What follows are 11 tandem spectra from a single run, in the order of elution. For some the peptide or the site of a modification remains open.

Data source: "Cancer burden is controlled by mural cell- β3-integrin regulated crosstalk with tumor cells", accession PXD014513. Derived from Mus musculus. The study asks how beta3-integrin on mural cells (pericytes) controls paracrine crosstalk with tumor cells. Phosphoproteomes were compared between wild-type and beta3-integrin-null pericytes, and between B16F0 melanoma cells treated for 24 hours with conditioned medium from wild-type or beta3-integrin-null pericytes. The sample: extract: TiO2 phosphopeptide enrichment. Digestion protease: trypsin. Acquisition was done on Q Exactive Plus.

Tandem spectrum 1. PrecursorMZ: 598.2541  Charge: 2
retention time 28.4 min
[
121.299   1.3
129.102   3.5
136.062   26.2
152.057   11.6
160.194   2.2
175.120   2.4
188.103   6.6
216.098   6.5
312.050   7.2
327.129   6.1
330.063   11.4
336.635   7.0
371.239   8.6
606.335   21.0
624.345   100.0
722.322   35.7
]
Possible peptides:
- NTEEPSS(ph)PVR 0.75
- NTEEPS(ph)SPVR 0.15
These differ only in where the modification sits.
Protein's organism: Mus musculus
Peak annotations for the leading candidate: 175.120 [y1+], 371.239 [y3+], 722.322 [y6+], 216.098 [b2+], 624.345 [y6-H3PO4+], 327.129 [b3-H2O+], 188.103 [a2+]

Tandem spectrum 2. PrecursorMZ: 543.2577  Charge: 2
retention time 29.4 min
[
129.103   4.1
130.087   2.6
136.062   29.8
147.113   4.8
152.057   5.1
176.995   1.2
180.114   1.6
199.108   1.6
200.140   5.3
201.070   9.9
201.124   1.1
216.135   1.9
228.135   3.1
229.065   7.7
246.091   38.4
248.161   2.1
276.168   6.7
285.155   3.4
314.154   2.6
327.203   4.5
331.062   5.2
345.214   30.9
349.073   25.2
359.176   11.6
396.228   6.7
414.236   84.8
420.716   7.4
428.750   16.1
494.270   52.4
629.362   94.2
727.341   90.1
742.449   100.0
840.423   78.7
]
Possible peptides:
- MNLSKS(ph)PTK 0.99
PTMs: phosphorylation on S6; Error: +1.9 ppm; Bonds covered: 5 of 8
Peak annotations: 147.113 [y1+], 248.161 [y2+], 345.214 [y3+], 727.341 [y6+], 840.423 [y7+], 420.716 [y7++], 246.091 [b2+], 359.176 [b3+], 129.103 [y1-H2O+], 130.087 [y1-NH3+], 327.203 [y3-H2O+], 414.236 [y4-H3PO4+], 629.362 [y6-H3PO4+], 742.449 [y7-H3PO4+], 428.750 [y8-H3PO4++], 229.065 [b2-NH3+], 494.270 [parent-H3PO4++], 199.108 [internal PT], 200.140 [internal NL-CO], 201.124 [internal LS], 216.135 [internal SK], 228.135 [internal NL]

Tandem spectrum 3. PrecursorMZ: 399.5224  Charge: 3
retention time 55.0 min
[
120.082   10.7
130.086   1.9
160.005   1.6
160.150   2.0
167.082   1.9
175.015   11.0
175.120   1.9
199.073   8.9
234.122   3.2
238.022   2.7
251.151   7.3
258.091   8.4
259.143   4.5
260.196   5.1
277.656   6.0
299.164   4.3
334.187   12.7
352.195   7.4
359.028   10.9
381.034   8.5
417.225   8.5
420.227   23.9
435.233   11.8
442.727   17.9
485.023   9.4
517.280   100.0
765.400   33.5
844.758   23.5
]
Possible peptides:
- TIHT(ph)FPC(cam)LK 0.65
- T(ph)IHTFPC(cam)LK 0.35
These differ only in where the modification sits.
Protein's organism: Mus musculus
Peak annotations for the leading candidate: 260.196 [y2+], 420.227 [y3+], 517.280 [y4+], 259.143 [y4++], 352.195 [b3+], 130.086 [y1-NH3+], 442.727 [y7-H3PO4++], 334.187 [b3-H2O+], 435.233 [b4-H3PO4+], 251.151 [internal IH], 258.091 [internal PC(cam)], 120.082 [imm. F]

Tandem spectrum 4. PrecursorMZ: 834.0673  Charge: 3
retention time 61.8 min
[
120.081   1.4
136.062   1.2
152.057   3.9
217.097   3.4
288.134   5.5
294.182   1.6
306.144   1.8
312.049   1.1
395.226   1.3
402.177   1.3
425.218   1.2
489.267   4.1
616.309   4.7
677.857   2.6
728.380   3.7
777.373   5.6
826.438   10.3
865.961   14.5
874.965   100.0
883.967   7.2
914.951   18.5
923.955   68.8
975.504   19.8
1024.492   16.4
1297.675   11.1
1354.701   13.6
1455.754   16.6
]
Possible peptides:
- FSAFGGSPPVTGPGSASALRS(ph)PTSGK 0.60
- FSAFGGSPPVTGPGSAS(ph)ALRSPTSGK 0.15
- FSAFGGSPPVTGPGS(ph)ASALRSPTSGK 0.10
These differ only in where the modification sits.
Protein's organism: Mus musculus
Peak annotations for the leading candidate: 489.267 [y5+], 777.373 [y16++], 923.955 [y19++], 1024.492 [y22++], 306.144 [b3+], 1297.675 [y14-H3PO4+], 1354.701 [y15-H3PO4+], 677.857 [y15-H3PO4++], 1455.754 [y16-H3PO4+], 728.380 [y16-H3PO4++], 826.438 [y18-H3PO4++], 874.965 [y19-H3PO4++], 914.951 [y19-H2O++], 975.504 [y22-H3PO4++], 217.097 [b2-H2O+], 288.134 [b3-H2O+], 294.182 [internal PPV], 395.226 [internal PPVT], 120.081 [imm. F]

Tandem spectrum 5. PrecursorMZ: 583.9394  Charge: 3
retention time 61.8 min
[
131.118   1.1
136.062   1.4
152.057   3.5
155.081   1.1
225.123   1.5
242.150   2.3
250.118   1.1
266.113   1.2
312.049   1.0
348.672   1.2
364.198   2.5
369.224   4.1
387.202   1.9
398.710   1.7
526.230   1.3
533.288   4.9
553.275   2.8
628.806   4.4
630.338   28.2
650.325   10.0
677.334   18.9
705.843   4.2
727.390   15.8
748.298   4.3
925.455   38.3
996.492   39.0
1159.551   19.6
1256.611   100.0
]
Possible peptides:
- LQGPPYAES(ph)PPC(cam)VVR 0.99
PTMs: phosphorylation on S9 and carbamidomethylation on C12; Error: +0.4 ppm; Bonds covered: 5 of 14; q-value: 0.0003
Peak annotations: 533.288 [y4+], 630.338 [y5+], 364.198 [y6++], 242.150 [b2+], 727.390 [b7+], 398.710 [y7-H3PO4++], 996.492 [y9-H3PO4+], 1159.551 [y10-H3PO4+], 1256.611 [y11-H3PO4+], 628.806 [y11-H3PO4++], 677.334 [y12-H3PO4++], 705.843 [y13-H3PO4++], 225.123 [b2-NH3+], 925.455 [b9-H3PO4+], 155.081 [internal GP]

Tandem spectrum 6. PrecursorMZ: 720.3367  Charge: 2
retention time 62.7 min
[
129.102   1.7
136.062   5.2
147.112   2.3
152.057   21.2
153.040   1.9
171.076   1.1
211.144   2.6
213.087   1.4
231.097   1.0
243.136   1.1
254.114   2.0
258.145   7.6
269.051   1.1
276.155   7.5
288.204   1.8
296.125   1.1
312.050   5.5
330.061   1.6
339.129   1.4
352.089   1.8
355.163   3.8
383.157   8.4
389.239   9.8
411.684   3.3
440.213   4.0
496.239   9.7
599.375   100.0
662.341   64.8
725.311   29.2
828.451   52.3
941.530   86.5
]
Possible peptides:
- S(ph)TTELNDPLIEK 0.50
- ST(ph)TELNDPLIEK 0.45
These differ only in where the modification sits.
Protein's organism: Mus musculus
Peak annotations for the leading candidate: 147.112 [y1+], 276.155 [y2+], 389.239 [y3+], 599.375 [y5+], 828.451 [y7+], 941.530 [y8+], 269.051 [b2+], 129.102 [y1-H2O+], 258.145 [y2-H2O+], 171.076 [b2-H3PO4+], 352.089 [b3-H2O+], 211.144 [internal PL], 213.087 [internal DP], 231.097 [internal TE], 243.136 [internal EL], 440.213 [internal LNDP]

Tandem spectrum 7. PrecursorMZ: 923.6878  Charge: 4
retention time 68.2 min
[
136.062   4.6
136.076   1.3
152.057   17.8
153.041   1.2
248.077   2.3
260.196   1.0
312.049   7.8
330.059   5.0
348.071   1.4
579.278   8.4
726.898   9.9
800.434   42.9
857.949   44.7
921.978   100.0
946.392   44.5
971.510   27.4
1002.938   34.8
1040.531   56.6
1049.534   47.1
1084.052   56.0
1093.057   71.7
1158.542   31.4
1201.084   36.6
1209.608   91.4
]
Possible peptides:
- QSPWHSQPAGVYASSS(ph)VQDFSRPPPQLLSTSNR 0.25
- QSPWHSQPAGVYASS(ph)SVQDFSRPPPQLLSTSNR 0.20
- QSPWHSQPAGVYAS(ph)SSVQDFSRPPPQLLSTSNR 0.05
These differ only in where the modification sits.
Peak annotations for the leading candidate: 726.898 [y13++], 800.434 [y14++], 857.949 [y15++], 921.978 [y16++], 971.510 [y17++], 1049.534 [y19-H3PO4++], 1093.057 [y20-H3PO4++], 1158.542 [b11-NH3+], 579.278 [b11-H2O++], 136.076 [imm. Y]

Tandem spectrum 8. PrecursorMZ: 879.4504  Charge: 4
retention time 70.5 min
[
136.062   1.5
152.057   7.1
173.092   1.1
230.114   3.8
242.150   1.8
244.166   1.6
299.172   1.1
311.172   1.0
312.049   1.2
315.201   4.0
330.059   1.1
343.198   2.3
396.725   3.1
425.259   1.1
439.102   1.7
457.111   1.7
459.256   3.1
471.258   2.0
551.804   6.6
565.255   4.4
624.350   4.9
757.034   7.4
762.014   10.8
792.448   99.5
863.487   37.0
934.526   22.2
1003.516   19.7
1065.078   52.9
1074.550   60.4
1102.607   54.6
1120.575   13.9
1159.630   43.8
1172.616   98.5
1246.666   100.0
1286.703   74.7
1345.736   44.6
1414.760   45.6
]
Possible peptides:
- AHSSPASLQLGAVS(ph)PGTLTASGVVSGPAAAPAAQHLR 0.70
- AHSS(ph)PASLQLGAVSPGTLTASGVVSGPAAAPAAQHLR 0.10
These differ only in where the modification sits.
Peak annotations for the leading candidate: 425.259 [y3+], 624.350 [y5+], 792.448 [y7+], 396.725 [y7++], 863.487 [y8+], 934.526 [y9+], 1102.607 [y11+], 551.804 [y11++], 1159.630 [y12+], 1246.666 [y13+], 1345.736 [y14+], 1065.078 [y23++], 1120.575 [b12+], 459.256 [y9-NH3++], 173.092 [internal TA], 242.150 [internal LQ], 299.172 [internal QLG], 311.172 [internal PAAA], 343.198 [internal SGVV]

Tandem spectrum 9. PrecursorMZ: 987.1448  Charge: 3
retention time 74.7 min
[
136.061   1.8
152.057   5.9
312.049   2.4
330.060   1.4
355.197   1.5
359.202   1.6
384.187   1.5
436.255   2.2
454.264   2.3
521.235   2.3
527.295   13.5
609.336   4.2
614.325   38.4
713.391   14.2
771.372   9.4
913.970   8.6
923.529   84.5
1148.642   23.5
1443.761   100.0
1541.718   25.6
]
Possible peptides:
- GLTTVFSGSGQPASQPES(ph)PQPLVSPAPSR 0.90
PTMs: phosphorylation on S18; Error: +0.0 ppm; Bonds covered: 7 of 28; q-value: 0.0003
Peak annotations: 359.202 [y3+], 527.295 [y5+], 614.325 [y6+], 713.391 [y7+], 923.529 [y9+], 1148.642 [y11+], 1541.718 [y14+], 771.372 [y14++], 609.336 [y12-H3PO4++], 1443.761 [y14-H3PO4+], 913.970 [y18-H3PO4++], 355.197 [b4-H2O+], 454.264 [b5-H2O+], 384.187 [internal QPAS], 436.255 [internal PQPL]

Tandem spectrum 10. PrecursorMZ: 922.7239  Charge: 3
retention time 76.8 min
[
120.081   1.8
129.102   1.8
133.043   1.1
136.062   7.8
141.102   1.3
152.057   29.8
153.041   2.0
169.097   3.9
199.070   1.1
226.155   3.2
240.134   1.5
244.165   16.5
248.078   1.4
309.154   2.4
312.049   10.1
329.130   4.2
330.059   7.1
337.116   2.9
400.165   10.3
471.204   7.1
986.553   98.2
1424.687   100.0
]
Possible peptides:
- APAC(cam)ASQSFC(cam)ESSS(ph)ETPFHFTLPK 0.15
- APAC(cam)ASQSFC(cam)ES(ph)SSETPFHFTLPK 0.15
- APAC(cam)ASQSFC(cam)ESSSET(ph)PFHFTLPK 0.15
- APAC(cam)ASQSFC(cam)ESS(ph)SETPFHFTLPK 0.15
These differ only in where the modification sits.
Peak annotations for the leading candidate: 244.165 [y2+], 986.553 [y8+], 169.097 [b2+], 240.134 [b3+], 400.165 [b4+], 471.204 [b5+], 129.102 [y1-H2O+], 226.155 [y2-H2O+], 141.102 [a2+], 329.130 [internal PAC(cam)], 120.081 [imm. F], 133.043 [imm. C(cam)]

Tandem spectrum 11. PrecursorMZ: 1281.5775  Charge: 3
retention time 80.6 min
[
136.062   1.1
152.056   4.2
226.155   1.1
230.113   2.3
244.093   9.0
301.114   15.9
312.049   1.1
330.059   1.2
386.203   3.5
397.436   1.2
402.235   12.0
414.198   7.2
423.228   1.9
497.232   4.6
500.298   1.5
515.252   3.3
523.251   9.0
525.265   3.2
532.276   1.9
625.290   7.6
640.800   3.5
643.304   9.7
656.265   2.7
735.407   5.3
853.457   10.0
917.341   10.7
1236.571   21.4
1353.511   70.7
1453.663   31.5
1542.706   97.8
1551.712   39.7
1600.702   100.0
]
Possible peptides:
- NEGITQPLPDSPKPMGTDQAIDALSSDFTC(cam)SS(ph)PTGK 0.70
- NEGITQPLPDSPKPMGTDQAIDALSSDFTC(cam)S(ph)SPTGK 0.20
These differ only in where the modification sits.
Protein's organism: Mus musculus
Peak annotations for the leading candidate: 402.235 [y4+], 656.265 [y6+], 917.341 [y8+], 1353.511 [y12+], 1600.702 [y30++], 244.093 [b2+], 301.114 [b3+], 414.198 [b4+], 515.252 [b5+], 643.304 [b6+], 1551.712 [y30-H3PO4++], 497.232 [b5-H2O+], 625.290 [b6-H2O+], 386.203 [a4+], 226.155 [internal PK], 230.113 [internal TQ], 525.265 [internal PDSPK]